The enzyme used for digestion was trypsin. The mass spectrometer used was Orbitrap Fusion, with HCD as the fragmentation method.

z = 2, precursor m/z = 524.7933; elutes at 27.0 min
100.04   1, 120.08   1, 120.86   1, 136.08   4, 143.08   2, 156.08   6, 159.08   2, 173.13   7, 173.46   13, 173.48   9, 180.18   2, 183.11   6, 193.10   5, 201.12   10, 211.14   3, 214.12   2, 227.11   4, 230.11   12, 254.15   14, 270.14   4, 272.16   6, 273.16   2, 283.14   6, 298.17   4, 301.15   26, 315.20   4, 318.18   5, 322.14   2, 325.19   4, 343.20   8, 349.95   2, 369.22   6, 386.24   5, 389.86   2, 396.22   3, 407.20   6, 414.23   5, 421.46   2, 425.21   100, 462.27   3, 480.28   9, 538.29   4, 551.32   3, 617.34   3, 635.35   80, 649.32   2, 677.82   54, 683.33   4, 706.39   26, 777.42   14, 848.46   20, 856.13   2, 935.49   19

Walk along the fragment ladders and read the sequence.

The uncharged mass of the precursor at m/z 524.7933 (2+) is 1047.572 Da.

y ladder from the C-terminus, baseline water + proton = 19.018:
y1 156.08: +137.06 = H
y2 227.11: +71.03 = A
y4 425.21: +198.10 = a gap that fits P + T (order open)
y5 538.29: +113.08 = L/I
y6 635.35: +97.06 = P
y7 706.39: +71.04 = A
y8 777.42: +71.03 = A
y9 848.46: +71.04 = A
y10 935.49: +87.03 = S
Whole peptide (MH+) minus the last y ion: 113.09 = L/I

b ladder, starting at 1.007 for a proton, read from the N-terminus:
b2 201.12: +200.11 = a gap that fits L/I + S, or T + V (order open)
b3 272.16: +71.04 = A
b4 343.20: +71.04 = A
b5 414.23: +71.03 = A

Reading, N- to C-terminus: LSAAAPL{198.10}AH (unresolved stretches are given as masses). L is written for L/I.

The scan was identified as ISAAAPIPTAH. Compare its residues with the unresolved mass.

- PT: calculated 198.100, observed 198.10
The peptide's calculated mass is 1047.571 Da.

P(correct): 0.99
Matched peaks: {"425.21": "y4", "635.35": "y6", "706.39": "y7", "301.15": "internal SAAA", "848.46": "y9", "935.49": "y10", "254.15": "b3-H2O", "777.42": "y8", "230.11": "internal SAA", "201.12": "b2", "480.28": "internal PIPTA", "343.20": "b4", "173.13": "a2", "272.16": "b3", "183.11": "b2-H2O", "407.20": "y4-H2O", "156.08": "y1", "318.18": "y6++", "414.23": "b5", "386.24": "a5", "227.11": "y2", "315.20": "a4", "325.19": "b4-H2O", "270.14": "internal PTA", "538.29": "y5", "396.22": "b5-H2O", "617.34": "y6-H2O", "211.14": "internal PI", "159.08": "internal SA", "214.12": "internal AAA", "143.08": "internal AA"}